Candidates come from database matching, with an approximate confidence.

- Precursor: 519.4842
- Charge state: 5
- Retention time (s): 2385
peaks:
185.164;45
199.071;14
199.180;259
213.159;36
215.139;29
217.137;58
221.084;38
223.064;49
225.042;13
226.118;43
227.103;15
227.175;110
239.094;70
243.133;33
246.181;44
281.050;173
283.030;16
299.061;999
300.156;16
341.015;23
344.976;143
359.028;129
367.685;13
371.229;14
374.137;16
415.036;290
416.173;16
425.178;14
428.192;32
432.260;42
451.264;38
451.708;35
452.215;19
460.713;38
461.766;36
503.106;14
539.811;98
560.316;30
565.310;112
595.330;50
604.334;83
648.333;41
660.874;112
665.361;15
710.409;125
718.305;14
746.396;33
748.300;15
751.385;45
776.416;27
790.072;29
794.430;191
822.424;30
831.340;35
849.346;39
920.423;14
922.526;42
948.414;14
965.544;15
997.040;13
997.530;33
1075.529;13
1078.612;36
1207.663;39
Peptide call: ILMDKPEM(+15.99)TVVLEGVKPHQWVK
Probability: 0.80
Next best: ILM(+15.99)DKPEMTVVLEGVKPHQWVK (0.15)
The doubt is over which residue is modified.
Measured neutral mass: 2592.385 Da
Annotated peaks for the first candidate:
  199.180 a2
  227.175 b2
  246.181 y2
  300.156 LEG internal
  374.137 PEM(+15.99) internal
  432.260 y3
  461.766 y7^2+
  539.811 y9^2+
  560.316 y4
  595.330 y10-H2O^2+
  604.334 y10^2+
  660.874 y11^2+
  710.409 y12^2+
  794.430 y6
  922.526 y7
  997.040 y17^2+
  1078.612 y9
  1207.663 y10

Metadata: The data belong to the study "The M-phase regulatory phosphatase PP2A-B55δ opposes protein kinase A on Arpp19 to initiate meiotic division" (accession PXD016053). Organism: Xenopus laevis. Enzyme used for proteolysis: trypsin. Spectra from Q Exactive Plus.